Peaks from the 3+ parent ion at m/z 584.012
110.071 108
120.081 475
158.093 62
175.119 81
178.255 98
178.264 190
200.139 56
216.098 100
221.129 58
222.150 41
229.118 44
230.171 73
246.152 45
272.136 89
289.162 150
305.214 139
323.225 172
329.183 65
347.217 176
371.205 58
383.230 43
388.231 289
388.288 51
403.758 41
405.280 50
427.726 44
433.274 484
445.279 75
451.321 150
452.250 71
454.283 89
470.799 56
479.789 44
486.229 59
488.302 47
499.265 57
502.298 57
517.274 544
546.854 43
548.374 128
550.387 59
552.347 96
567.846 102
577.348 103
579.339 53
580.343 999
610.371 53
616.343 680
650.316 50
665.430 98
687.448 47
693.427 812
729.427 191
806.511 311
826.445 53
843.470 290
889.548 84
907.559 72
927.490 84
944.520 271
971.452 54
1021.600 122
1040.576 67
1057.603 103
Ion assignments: immonium F at 120.081 | y1-NH3 at 158.093 | y1 at 175.119 | internal-TN at 216.098 | internal-VE at 229.118 | y3-NH3 at 272.136 | y3 at 289.162 | tag ion at 305.214 | internal-LTN at 329.183 | y4-NH3 at 371.205 | y4 at 388.231 | a1 at 405.280 | b1 at 433.274 | y5-H2O at 499.265 | y5 at 517.274 | a2 at 552.347 | b2 at 580.343 | y6 at 616.343 | a3 at 665.430 | b3 at 693.427 | y7 at 729.427 | b4 at 806.511 | y8-NH3 at 826.445 | y8 at 843.470 | b5-H2O at 889.548 | b5 at 907.559 | y9-NH3 at 927.490 | y9 at 944.520 | b6 at 1021.600 | y10-NH3 at 1040.576 | y10 at 1057.603
Hits:
1) (+304.21)-QFLLTNLVEVGGR - firm, 99%
Modified residues: a TMTpro tag on the N-terminus
Monoisotopic mass: 1749.0110 Da
Share of listed intensity explained: 73%
Bonds covered: 11 of 12
Taxon: Mus musculus
Observed mass: 1749.014 Da

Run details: Sample origin: Mus musculus. Experimental condition: material: heart. Digestion protease: trypsin. Instrument: Orbitrap Fusion Lumos (fragmentation by HCD).